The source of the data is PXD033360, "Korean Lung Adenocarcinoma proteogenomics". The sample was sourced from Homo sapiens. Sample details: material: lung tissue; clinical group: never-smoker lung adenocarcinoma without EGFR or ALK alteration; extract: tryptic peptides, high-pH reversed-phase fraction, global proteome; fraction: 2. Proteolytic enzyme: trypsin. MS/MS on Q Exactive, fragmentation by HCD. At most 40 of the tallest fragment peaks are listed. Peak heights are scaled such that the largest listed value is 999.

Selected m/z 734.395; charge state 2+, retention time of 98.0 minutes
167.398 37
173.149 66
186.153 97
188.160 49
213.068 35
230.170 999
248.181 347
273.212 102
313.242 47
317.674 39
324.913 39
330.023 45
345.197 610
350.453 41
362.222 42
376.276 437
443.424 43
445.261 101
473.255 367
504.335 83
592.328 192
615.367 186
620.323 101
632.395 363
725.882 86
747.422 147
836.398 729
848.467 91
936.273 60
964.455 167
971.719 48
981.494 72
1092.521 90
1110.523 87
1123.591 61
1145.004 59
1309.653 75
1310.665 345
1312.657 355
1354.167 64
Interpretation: [TMT6plex]-DQFTDQQK[TMT6plex]
Estimated confidence: 0.99
Runners-up: -
PTMs: a TMT 6/10/11-plex tag on the N-terminus and a TMT 6/10/11-plex tag on K8
Chemical formula: C58[13C]8H104N14[15N]2O21
Theoretical neutral mass: 1466.7771 Da
Intensity explained: 69%
Cleavages seen: 7 of 7
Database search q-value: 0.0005
Protein's organism: Homo sapiens
Precursor neutral mass: 1466.775 Da
Order not fixed by the main ion series: none
Peak assignments: 230.170 [cleaved tag], 345.197 [b1], 376.276 [y1], 445.261 [a2], 473.255 [b2], 504.335 [y2], 592.328 [a3], 615.367 [y3-NH3], 620.323 [b3], 632.395 [y3], 725.882 [parent-NH3^2], 747.422 [y4], 836.398 [b5], 848.467 [y5], 964.455 [b6], 1092.521 [b7], 1123.591 [y7]